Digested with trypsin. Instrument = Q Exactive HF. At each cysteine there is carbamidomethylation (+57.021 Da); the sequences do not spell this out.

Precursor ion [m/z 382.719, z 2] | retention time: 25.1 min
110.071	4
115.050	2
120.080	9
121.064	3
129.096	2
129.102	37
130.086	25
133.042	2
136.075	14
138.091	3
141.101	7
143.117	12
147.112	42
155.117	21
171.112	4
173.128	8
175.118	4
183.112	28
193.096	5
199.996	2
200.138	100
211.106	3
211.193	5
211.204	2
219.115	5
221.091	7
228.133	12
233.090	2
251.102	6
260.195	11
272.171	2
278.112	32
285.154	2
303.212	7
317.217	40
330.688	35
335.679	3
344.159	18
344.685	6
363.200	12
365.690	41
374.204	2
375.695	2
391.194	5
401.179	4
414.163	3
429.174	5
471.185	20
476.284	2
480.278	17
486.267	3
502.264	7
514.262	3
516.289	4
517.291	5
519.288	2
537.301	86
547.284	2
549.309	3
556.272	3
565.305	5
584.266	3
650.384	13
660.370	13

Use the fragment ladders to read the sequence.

Converting the precursor at m/z 382.719 (2+) to neutral mass gives 763.423 Da.

Start at 19.018 (water plus a proton) and follow the y series from the C-terminus:
y1 147.112: +128.094 = K
y2 260.195: +113.083 = L/I
y3 317.217: +57.022 = G
y4 480.278: +163.061 = Y
y5 537.301: +57.023 = G
y6 650.384: +113.083 = L/I
Step from the final y ion to the whole peptide (MH+): 114.05 = N

Start at 1.007 (a proton) and follow the b series from the N-terminus:
b2 228.133: +227.126 = a mass that would fit A + R, or L/I + N, or Q + V
b3 285.154: +57.021 = G

Spectrum assigned to NLGYGLK (calc. 763.423 Da). The masses do not tell L from I, so that choice is not read from the ladders.

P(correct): 99%
Assigned peaks:
| m/z | ion |
|---|---|
| 147.112 | y1 |
| 260.195 | y2 |
| 317.217 | y3 |
| 480.278 | y4 |
| 537.301 | y5 |
| 650.384 | y6 |
| 228.133 | b2 |
| 285.154 | b3 |
| 129.102 | y1-H2O |
| 130.086 | y1-NH3 |
| 211.106 | b2-NH3 |
| 200.138 | a2 |
| 374.204 | prec-NH3 2+ |
| 143.117 | internal LG-CO |
| 171.112 | internal LG |
| 193.096 | internal GY-CO |
| 221.091 | internal GY |
| 278.112 | internal GYG |
| 391.194 | internal LGYG |
| 136.075 | imm Y |